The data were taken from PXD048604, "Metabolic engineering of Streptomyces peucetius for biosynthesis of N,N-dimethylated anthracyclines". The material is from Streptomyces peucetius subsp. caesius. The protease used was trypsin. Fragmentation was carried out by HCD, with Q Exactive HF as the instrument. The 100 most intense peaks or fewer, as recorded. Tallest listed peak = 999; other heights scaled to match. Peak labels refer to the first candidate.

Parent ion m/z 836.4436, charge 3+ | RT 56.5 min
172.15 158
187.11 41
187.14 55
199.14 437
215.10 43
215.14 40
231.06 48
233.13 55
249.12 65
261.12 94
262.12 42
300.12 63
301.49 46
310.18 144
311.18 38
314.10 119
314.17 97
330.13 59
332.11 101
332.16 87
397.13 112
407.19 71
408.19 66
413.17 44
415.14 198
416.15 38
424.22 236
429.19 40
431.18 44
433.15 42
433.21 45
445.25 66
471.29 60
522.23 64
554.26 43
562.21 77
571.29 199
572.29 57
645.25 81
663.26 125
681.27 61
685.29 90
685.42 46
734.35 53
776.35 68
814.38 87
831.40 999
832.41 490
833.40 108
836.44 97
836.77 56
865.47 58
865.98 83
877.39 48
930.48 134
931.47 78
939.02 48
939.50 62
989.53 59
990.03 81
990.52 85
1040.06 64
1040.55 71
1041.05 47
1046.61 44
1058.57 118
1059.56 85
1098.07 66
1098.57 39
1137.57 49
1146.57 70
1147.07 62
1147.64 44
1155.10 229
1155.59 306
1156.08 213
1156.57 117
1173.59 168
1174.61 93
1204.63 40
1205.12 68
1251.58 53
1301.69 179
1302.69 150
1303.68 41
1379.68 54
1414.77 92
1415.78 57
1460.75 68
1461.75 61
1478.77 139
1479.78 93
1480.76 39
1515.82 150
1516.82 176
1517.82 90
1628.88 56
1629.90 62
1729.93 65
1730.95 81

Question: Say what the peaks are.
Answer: 310.18 (y(2)+), 424.22 (y(3)+), 571.29 (y(4)+), 734.35 (y(5)+), 831.40 (y(6)+), 930.48 (y(7)+), 1058.57 (y(8)+), 1173.59 (y(9)+), 1301.69 (y(10)+), 1414.77 (y(11)+), 1515.82 (y(12)+), 1628.88 (y(13)+), 1729.93 (y(14)+), 939.02 (y(15)++), 989.53 (y(16)++), 1040.06 (y(17)++), 1155.10 (y(19)++), 1204.63 (y(20)++), 199.14 (b(2)+), 314.17 (b(3)+), 429.19 (b(4)+), 407.19 (y(3)-NH3+), 554.26 (y(4)-NH3+), 814.38 (y(6)-NH3+), 1146.57 (y(19)-NH3++), 836.44 (p+++), 187.11 (internal-VD-CO), 187.14 (internal-TI-CO), 215.10 (internal-VD), 215.14 (internal-TI), 231.06 (internal-DD), 233.13 (internal-PY-CO), 249.12 (internal-TF), 261.12 (internal-PY), 262.12 (internal-FN), 314.10 (internal-DDT-H2O), 330.13 (internal-VDD), 332.11 (internal-DDT), 408.19 (internal-PYF), 431.18 (internal-VDDT), 471.29 (internal-KDKV), 522.23 (internal-PYFN), 685.29 (internal-PYFNY), 311.18 (y(2)+ isotope), 572.29 (y(4)+ isotope), 832.41 (y(6)+ isotope), 836.77 (p+++ isotope), 990.03 (y(16)++ isotope), 1059.56 (y(8)+ isotope), 1147.07 (y(19)-NH3++ isotope), 1302.69 (y(10)+ isotope), 1415.78 (y(11)+ isotope), 1516.82 (y(12)+ isotope), 1517.82 (y(12)+ 2nd isotope), 1730.95 (y(14)+ isotope)

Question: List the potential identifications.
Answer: VVDDTTFTITLKDKVPYFNYK - confident

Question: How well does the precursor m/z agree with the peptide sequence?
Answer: m/z (calc) = 836.4405; error = +3.8 ppm.

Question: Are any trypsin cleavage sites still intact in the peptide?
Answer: missed=2; after K12 and K14.

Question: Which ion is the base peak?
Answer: m/z 831.40 is y(6)+: the last 6 residues (PYFNYK), charge 1+.

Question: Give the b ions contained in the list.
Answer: b2, b3 and b4.